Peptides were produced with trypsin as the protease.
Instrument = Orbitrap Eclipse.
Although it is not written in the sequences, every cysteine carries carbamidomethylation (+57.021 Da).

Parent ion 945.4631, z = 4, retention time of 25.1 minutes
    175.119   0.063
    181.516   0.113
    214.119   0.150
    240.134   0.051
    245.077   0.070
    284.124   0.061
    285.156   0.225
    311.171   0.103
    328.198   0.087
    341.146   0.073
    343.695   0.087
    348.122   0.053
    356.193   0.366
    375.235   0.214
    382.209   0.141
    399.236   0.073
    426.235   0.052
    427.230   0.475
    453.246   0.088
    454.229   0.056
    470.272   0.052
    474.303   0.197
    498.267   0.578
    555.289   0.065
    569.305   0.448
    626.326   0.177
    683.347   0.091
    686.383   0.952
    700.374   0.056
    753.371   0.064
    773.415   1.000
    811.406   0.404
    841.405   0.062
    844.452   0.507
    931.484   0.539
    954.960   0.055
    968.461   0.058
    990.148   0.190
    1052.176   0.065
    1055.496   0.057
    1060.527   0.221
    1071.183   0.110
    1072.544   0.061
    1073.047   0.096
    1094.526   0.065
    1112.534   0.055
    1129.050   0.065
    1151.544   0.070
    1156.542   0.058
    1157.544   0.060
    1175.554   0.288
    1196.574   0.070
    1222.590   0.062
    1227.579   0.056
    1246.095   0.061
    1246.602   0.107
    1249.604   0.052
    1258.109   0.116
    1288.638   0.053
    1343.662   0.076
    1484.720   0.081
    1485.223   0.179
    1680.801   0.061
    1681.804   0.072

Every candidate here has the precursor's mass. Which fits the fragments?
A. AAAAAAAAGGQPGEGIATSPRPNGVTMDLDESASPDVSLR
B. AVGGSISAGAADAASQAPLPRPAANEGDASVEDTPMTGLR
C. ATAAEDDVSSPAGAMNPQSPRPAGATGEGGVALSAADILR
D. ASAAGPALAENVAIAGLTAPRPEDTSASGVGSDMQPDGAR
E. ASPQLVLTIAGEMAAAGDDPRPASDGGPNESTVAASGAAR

A. Ion matches (b and y): 28 for A, 3 for B, 3 for C, 2 for D and 2 for E.

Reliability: 0.99
Fragment matches: y7 at 773.415, y6 at 686.383, b7 at 498.267, y9 at 931.484, y8 at 844.452, b6 at 427.230, b8 at 569.305, b11 at 811.406, b5 at 356.193, y11 at 1175.554, b4 at 285.156, y10 at 1060.527, y3 at 375.235, y4 at 474.303, y29^3+ at 990.148, y29^2+ M+1 at 1485.223, b9 at 626.326, b3 at 214.119, y24^2+ at 1258.109, b28^2+ M+1 at 1246.602, b25^2+ M+1 at 1073.047, b10 at 683.347, y6^2+ at 343.695, a5 at 328.198, y29^2+ at 1484.720, a6 at 399.236, int(PGEG) at 341.146, int(DE) at 245.077, b15 at 1151.544, b14 at 1094.526, y1 at 175.119, y23^2+ at 1222.590, b25^2+ at 1072.544, int(PGE) at 284.124, b28^2+ at 1246.095, y11-H2O at 1157.544, int(PGEGI) at 454.229, int(TMD) at 348.122, y12 at 1288.638, a7 at 470.272, y24-NH3^2+ at 1249.604